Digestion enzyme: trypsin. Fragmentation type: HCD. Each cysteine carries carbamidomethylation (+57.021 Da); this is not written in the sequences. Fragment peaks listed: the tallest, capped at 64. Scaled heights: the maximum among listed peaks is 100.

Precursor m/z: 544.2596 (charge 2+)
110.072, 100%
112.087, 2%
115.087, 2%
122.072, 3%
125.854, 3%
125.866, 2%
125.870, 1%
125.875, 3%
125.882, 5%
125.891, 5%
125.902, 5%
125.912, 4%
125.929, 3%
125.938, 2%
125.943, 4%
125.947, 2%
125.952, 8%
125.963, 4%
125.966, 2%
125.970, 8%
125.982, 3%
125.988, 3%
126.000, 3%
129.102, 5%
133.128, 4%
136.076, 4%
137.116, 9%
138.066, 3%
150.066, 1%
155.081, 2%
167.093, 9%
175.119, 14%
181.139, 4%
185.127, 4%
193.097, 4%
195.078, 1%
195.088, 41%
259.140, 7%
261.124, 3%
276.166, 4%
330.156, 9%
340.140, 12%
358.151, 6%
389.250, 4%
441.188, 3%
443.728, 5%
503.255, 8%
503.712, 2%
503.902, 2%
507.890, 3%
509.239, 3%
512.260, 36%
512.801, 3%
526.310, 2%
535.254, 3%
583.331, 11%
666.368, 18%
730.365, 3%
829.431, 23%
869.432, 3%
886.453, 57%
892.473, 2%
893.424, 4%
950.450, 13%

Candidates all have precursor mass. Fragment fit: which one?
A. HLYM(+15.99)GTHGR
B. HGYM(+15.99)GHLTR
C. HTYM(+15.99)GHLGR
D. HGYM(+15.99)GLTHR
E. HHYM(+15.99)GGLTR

Answer B: HGYM(+15.99)GHLTR.

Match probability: 99%
Ion assignments: 175.12: y1; 276.17: y2; 389.25: y3; 526.31: y4; 583.33: y5; 730.37: y6; 893.42: y7; 950.45: y8; 195.09: b2; 358.15: b3; 259.14: y2-NH3; 666.37: y6-CH4SO; 829.43: y7-CH4SO; 886.45: y8-CH4SO; 340.14: b3-H2O; 441.19: b4-CH4SO; 167.09: a2; 330.16: a3; 512.26: prec-CH4SO++; 535.25: prec-H2O++; 110.07: Imm-H; 112.09: Imm-R-NH3; 136.08: Imm-Y